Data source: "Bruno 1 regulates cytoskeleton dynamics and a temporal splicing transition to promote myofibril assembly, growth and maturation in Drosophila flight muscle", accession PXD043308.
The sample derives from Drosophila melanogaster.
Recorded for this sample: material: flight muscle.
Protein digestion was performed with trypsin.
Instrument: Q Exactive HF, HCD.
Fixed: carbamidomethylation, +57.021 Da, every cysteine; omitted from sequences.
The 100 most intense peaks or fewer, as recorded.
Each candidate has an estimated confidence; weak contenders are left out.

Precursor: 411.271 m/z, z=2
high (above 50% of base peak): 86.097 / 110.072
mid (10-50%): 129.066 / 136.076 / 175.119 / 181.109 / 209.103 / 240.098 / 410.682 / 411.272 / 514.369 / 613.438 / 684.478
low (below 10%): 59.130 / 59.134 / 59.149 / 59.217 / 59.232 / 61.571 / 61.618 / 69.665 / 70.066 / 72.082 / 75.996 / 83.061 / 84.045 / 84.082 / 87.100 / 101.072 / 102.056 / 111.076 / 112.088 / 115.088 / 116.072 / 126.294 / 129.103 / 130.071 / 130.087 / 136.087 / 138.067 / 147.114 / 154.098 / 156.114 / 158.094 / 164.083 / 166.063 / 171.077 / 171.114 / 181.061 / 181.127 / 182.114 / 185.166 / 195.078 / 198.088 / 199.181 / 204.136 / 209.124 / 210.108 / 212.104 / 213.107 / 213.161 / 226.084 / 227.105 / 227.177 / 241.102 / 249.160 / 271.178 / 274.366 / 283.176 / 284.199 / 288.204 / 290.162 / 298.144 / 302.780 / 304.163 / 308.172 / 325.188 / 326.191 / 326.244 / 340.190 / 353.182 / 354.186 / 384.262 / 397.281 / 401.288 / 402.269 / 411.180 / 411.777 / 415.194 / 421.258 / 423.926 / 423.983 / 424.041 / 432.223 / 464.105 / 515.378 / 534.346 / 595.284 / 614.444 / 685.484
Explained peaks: 175.12 = y1 +R, 288.20 = y2 +I, 401.29 = y3 +I, 514.37 = y4 +L, 613.44 = y5 +V, 684.48 = y6 +A, 209.10 = b2 +HA, 308.17 = b3 +V, 421.26 = b4 +L, 534.35 = b5 +I, 158.09 = y1-NH3, 271.18 = y2-NH3, 384.26 = y3-NH3, 290.16 = b3-H2O, 181.11 = a2, 402.27 = prec-H2O^2+, 411.27 = prec^2+, 171.11 = internal AV, 185.17 = internal VL-CO, 199.18 = internal LI-CO, 213.16 = internal VL, 227.18 = internal LI, 284.20 = internal AVL, 326.24 = internal VLI, 397.28 = internal AVLI, 72.08 = imm V, 86.10 = imm L/I, 110.07 = imm H, 112.09 = imm R-NH3, 87.10 = imm L/I isotope, 111.08 = imm H isotope, 182.11 = a2 isotope, 210.11 = b2 isotope, 411.78 = prec^2+ isotope, 614.44 = y5 isotope, 685.48 = y6 isotope
Top hit: HAVLIIR (high)
Mods: none; Chemical formula: C38H68N12O8; Organism: Drosophila melanogaster; Neutral mass: 820.527 Da; Order taken from the database: none